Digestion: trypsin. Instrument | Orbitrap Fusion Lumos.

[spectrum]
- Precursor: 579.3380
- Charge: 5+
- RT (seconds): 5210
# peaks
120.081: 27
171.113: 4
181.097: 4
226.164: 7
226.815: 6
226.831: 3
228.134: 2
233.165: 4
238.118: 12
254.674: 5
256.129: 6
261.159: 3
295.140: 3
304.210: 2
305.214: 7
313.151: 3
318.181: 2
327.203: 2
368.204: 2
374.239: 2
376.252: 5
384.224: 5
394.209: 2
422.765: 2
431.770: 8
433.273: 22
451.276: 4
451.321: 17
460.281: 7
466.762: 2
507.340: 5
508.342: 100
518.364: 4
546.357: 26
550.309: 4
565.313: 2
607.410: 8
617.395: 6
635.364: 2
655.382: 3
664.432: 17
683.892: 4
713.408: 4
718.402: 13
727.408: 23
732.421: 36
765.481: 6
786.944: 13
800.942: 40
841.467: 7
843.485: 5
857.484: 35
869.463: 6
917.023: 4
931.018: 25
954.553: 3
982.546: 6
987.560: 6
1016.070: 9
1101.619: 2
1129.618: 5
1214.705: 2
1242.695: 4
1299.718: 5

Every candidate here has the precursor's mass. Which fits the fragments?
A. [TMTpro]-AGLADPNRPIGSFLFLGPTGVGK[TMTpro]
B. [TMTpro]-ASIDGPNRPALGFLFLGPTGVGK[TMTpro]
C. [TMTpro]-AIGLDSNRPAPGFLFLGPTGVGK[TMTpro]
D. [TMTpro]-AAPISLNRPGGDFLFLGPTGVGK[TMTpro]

[TMTpro]-AGLADPNRPIGSFLFLGPTGVGK[TMTpro] (A). Counting the matched b and y ions gives 24 for A, 18 for B, 19 for C and 17 for D.

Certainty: high
Ions assigned: y1 451.321, y1++ 226.164, y2 508.342, y2++ 254.674, y3 607.410, y3++ 304.210, y4 664.432, y5 765.481, y6++ 431.770, y7++ 460.281, b1 376.252, b2 433.273, b3 546.357, b4 617.395, b5 732.421, b8++ 550.309, b10++ 655.382, b11++ 683.892, b12++ 727.408, b13++ 800.942, b14++ 857.484, b15++ 931.018, b16++ 987.560, b17++ 1016.070, y5-H2O++ 374.239, y6-H2O++ 422.765, y7-H2O++ 451.276, b12-H2O++ 718.402, a3 518.364, internal GL 171.113, internal FL-CO 233.165, internal GPT-H2O 238.118, internal GPT 256.129, internal FL 261.159, internal GPTG 313.151, internal FLG 318.181, internal PNR 368.204, internal PNRPIG 635.364, immonium F 120.081, cleaved tag 305.214